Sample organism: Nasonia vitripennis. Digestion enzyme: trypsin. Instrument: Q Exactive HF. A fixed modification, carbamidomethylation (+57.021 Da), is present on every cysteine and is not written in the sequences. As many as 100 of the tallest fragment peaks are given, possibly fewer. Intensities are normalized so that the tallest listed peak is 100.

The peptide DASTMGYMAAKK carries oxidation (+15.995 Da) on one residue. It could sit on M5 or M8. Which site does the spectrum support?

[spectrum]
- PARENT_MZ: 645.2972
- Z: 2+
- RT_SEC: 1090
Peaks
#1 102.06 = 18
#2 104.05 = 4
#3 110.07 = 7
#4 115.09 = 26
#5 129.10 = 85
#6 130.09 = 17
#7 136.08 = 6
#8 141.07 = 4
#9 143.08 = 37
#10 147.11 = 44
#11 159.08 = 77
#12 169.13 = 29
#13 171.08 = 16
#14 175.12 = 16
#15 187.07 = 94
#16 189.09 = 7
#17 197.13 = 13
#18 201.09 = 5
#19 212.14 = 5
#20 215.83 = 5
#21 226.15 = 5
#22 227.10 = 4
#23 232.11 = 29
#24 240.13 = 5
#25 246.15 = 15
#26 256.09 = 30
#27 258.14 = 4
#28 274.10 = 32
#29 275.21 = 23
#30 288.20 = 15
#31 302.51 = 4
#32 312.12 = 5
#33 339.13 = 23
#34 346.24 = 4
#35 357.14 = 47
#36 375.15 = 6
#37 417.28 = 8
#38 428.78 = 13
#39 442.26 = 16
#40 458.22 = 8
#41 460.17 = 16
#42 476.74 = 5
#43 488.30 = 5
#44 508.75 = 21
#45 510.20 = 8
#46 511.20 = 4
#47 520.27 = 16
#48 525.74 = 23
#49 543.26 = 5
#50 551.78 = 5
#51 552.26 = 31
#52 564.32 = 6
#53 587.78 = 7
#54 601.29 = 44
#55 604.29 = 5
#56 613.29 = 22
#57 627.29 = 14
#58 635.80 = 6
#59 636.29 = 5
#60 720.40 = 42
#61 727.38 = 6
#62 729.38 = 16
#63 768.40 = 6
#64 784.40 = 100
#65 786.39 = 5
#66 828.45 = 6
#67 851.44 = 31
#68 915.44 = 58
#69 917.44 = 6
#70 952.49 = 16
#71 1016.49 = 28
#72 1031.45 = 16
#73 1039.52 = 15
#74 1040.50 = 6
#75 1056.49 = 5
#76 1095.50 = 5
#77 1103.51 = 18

A modification at M8 accounts for y5 at 564.32, y6 at 727.38 and y7 at 784.40, whereas one at M5 does not. The site of modification is M8; the peptide is DASTMGYM[Oxidation]AAKK.

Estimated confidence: very high
Annotation: 784.40: y7, 187.07: b2, 129.10: y1-H2O, 159.08: a2, 915.44: y8, 357.14: b4-H2O, 147.11: y1, 720.40: y7-CH4SO, 143.08: internal-AA, 274.10: b3, 552.26: y10^2, 851.44: y8-CH4SO, 256.09: b3-H2O, 1016.49: y9, 115.09: internal-AA-CO, 275.21: y2, 613.29: parent-CH4SO^2, 508.75: y9^2, 1103.51: y10, 130.09: y1-NH3, 171.08: internal-ST-H2O, 952.49: y9-CH4SO, 520.27: y10-CH4SO^2, 1039.52: y10-CH4SO, 417.28: y4, 458.22: y8^2, 587.78: y11^2, 189.09: internal-ST, 564.32: y5, 136.08: immonium Y, 375.15: b4, 727.38: y6, 636.29: parent-H2O^2, 543.26: y10-H2O^2, 346.24: y3, 104.05: immonium M
Likely interfering peptide: DASDAVKPEEAR, 2+, precursor 644.31. Ions: 175.12: y1, 246.15: y2, 460.17: b5, 601.29: y5, 729.38: y6, 828.45: y7